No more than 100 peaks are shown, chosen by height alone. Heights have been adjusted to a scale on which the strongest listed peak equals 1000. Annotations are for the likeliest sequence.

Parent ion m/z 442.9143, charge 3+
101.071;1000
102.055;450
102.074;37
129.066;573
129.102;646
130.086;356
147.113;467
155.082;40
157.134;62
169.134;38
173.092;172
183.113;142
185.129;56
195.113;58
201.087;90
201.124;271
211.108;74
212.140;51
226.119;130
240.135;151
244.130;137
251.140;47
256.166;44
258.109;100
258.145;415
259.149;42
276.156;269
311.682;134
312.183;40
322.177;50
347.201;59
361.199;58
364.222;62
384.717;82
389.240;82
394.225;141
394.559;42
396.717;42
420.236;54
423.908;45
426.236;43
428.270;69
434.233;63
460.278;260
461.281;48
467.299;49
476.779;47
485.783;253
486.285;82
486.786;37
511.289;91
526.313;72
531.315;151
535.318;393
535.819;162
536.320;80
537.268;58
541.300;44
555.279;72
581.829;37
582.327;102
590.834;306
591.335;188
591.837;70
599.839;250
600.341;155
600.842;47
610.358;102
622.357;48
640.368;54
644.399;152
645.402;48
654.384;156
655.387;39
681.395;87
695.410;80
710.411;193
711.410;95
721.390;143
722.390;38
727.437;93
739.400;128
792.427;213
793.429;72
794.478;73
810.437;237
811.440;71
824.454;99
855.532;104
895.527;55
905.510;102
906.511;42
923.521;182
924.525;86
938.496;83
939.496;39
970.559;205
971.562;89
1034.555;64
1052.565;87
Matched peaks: 147.113 y(1) +K, 276.156 y(2) +E, 389.240 y(3) +I, 258.145 b(2) +[+42.0106]-SK, 211.108 b(3)^2 +Y, 938.496 b(7), 129.102 y(1)-18, 130.086 y(1)-17, 1052.565 y(8)-17, 240.135 b(2)-18, 1034.555 b(8)-17, 102.055 a(1), 259.149 b(2) 13C, 939.496 b(7) 13C
Top candidate: [+42.0106]-SKYEFIKIEK
Match probability: 99%
Alternative assignments: none
PTMs: acetylation on the N-terminus; Calculated mass: 1325.7231 Da; Explained intensity: 24%; Measured neutral mass: 1325.721 Da

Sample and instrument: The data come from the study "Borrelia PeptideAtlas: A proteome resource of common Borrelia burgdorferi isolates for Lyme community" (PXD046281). Sample organism: Borreliella burgdorferi. Sample details: run type: fraction series; strain: B31-5A4; extract: total proteome, high pH reversed-phase fractionation; fraction: fraction 11.